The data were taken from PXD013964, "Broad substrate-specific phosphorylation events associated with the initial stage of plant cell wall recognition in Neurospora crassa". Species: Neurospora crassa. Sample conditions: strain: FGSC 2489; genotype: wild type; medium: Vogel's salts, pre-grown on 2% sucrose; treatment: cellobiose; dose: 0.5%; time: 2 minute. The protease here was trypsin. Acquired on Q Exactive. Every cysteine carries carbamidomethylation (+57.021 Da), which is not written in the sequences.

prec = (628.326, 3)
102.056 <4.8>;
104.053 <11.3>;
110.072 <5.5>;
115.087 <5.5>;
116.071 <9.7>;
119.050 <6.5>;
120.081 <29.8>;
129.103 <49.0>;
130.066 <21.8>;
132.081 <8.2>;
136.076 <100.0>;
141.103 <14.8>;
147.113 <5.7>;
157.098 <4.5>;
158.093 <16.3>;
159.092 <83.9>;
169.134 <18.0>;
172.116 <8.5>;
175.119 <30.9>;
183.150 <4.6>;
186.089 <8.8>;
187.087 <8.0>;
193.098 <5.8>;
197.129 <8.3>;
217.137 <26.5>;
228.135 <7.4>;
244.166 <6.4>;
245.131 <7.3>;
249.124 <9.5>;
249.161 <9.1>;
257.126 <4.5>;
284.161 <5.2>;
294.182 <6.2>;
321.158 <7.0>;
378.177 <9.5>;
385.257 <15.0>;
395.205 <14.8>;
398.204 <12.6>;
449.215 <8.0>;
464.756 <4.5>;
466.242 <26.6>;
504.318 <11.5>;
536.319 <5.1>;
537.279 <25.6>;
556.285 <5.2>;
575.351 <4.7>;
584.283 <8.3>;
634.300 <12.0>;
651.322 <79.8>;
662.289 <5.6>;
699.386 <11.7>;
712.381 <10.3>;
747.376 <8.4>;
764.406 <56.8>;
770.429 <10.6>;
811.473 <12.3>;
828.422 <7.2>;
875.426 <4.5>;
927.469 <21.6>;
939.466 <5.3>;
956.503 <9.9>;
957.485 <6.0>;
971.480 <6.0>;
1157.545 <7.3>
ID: MLKPVSNWYINAAGYR 0.99
Chemical formula: C87H131N23O22S; Monoisotopic mass: 1881.9560 Da; Explained intensity: 65%; Source protein: Cytochrome b-c1 complex subunit 7 (qcr7, Q871K1); Position in protein: 19-34; Stretches of unproven order: M1-L2, K3-N7, G14-Y15
Peak assignments:
175.119,y1
395.205,y3
466.242,y4
537.279,y5
651.322,y6
764.406,y7
927.469,y8
245.131,b2
770.429,b7
956.503,b8
158.093,y1-NH3
321.158,y2-NH3
378.177,y3-NH3
449.215,y4-NH3
634.300,y6-NH3
747.376,y7-NH3
217.137,a2
169.134,int(PV-CO)
186.089,int(NA)
197.129,int(PV)
228.135,int(IN)
257.126,int(NAA)
284.161,int(PVS)
398.204,int(PVSN)
584.283,int(PVSNW)
104.053,imm M
136.076,imm Y
159.092,imm W